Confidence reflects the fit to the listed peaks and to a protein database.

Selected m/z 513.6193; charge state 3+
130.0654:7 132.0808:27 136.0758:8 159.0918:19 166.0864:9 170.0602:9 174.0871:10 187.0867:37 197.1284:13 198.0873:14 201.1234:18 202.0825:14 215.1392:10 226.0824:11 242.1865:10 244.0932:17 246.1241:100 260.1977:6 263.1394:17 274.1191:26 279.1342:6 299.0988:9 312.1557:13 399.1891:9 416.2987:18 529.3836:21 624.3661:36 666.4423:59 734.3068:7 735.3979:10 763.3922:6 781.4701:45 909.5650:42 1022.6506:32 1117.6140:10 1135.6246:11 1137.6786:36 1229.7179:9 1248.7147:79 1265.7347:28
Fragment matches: 260.1977 [y2]; 416.2987 [y3]; 529.3836 [y4]; 666.4423 [y5]; 781.4701 [y6]; 909.5650 [y7]; 1022.6506 [y8]; 1137.6786 [y9]; 1265.7347 [y10]; 274.1191 [b2]; 242.1865 [y2-H2O]; 1248.7147 [y10-NH3]; 624.3661 [y10-H2O++]; 246.1241 [a2]; 244.0932 [internal QD]; 159.0918 [W immonium]
Top hit: SWQDIKDHIRKL [99%]
PTMs: none; Elemental formula: C69H111N21O19; Explained intensity: 66%; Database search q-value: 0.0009; Source protein: Probable splicing factor, arginine/serine-rich 2 (rsp-2, Q23120); Residues: 124-135; Taxon: Caenorhabditis elegans; Measured neutral mass: 1537.836 Da; Stretches of unproven order: S1-W2, K11-L12

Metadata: The sample is from Caenorhabditis elegans. Sample details: strain: syp-4::ha(ie29); gfp::cosa-1(meIs8); genotype: HA-tagged SYP-4, GFP-tagged COSA-1; material: meiotic nuclei from germline; time: young adult (48 hours after L1); medium: peptone-enriched nematode growth medium with E. coli OP50; treatment: bait: anti-HA antibody (SYP-4::HA); extract: anti-HA immunoprecipitation, in-gel digestion. Peptides were produced with chymotrypsin as the protease.